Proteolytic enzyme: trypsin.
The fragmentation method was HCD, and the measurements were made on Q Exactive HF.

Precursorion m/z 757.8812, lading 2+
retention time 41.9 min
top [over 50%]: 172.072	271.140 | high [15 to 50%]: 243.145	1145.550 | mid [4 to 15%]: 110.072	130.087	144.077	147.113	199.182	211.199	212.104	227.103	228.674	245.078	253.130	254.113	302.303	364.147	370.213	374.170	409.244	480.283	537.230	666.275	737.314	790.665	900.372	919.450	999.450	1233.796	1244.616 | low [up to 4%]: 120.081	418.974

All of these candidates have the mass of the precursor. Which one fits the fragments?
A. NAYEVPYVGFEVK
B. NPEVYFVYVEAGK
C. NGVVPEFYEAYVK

The answer is C. Ion matches (b and y): 1 for A, 2 for B and 9 for C.

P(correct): 99%
Peaks accounted for:
  271.14 b3
  172.07 b2
  1145.55 y9
  243.15 a3
  144.08 a2
  227.10 int(PE)
  737.31 int(PEFYEA)
  254.11 b3-NH3
  147.11 y1
  1244.62 y10
  253.13 b3-H2O
  130.09 y1-NH3
  480.28 y4
  919.45 y7
  374.17 int(PEF)
  409.24 y3
  666.28 int(PEFYE)
  364.15 int(YEA)
  370.21 b4
  120.08 immonium F